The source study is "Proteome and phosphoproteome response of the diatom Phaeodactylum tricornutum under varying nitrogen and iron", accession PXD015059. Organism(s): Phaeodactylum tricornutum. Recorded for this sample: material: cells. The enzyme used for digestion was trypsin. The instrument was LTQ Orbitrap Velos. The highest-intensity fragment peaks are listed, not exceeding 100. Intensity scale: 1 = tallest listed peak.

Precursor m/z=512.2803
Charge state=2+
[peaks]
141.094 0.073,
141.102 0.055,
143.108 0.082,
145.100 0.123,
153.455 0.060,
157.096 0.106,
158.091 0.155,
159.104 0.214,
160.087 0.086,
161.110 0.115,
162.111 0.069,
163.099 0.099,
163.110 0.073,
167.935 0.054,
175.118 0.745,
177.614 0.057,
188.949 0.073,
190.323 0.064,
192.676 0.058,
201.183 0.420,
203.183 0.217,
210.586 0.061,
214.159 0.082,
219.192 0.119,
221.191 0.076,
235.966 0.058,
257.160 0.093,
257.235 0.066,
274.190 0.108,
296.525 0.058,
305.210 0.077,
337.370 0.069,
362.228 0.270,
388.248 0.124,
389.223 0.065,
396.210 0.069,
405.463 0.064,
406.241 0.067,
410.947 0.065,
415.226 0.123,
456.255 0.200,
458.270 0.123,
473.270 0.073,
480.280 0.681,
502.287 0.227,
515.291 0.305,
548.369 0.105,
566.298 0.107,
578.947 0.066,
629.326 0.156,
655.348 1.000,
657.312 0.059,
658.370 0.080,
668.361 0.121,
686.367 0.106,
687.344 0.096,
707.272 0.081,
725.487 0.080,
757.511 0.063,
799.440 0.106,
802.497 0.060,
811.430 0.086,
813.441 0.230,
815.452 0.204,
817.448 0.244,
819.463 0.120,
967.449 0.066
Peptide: [iTRAQ8plex]-GM[Oxidation]GPSVR [98%]
Calculated monoisotopic mass: 1022.5486 Da; Precursor mass error: -2.5 ppm; Intensity explained: 30%; Order not shown by the fragments: P4-S5
Interpreted peaks: 158.091 y1-NH3 | 175.118 y1 | 257.160 y2-NH3 | 274.190 y2 | 305.210 cleaved tag | 362.228 b1 | 458.270 y4 | 480.280 prec-CH4SO++ | 502.287 b3-CH4SO | 515.291 y5 | 566.298 b3